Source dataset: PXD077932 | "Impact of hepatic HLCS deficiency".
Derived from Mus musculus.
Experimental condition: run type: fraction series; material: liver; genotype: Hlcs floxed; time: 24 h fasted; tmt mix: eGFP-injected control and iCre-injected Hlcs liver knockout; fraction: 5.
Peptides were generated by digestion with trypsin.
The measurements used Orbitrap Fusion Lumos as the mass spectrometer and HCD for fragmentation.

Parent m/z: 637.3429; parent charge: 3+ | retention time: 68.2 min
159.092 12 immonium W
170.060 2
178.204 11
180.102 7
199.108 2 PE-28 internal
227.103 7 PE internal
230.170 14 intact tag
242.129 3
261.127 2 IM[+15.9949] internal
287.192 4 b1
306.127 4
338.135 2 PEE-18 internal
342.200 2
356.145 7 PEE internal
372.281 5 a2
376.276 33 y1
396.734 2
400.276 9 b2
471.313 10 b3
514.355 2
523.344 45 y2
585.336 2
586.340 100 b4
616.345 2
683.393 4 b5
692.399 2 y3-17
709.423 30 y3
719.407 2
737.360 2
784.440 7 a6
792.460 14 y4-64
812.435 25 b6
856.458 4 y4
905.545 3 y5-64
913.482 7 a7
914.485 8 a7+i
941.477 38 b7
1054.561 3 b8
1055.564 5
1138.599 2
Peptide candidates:
1. [+229.1629]-GIADPEEIM[+15.9949]WFK[+229.1629] 99%
Monoisotopic mass: 1909.0061 Da | Precursor mass error: +0.4 ppm | Matched intensity: 89% | Bond coverage: 11 of 11 | Termini: one end was not made by the enzyme | Order taken from the database: none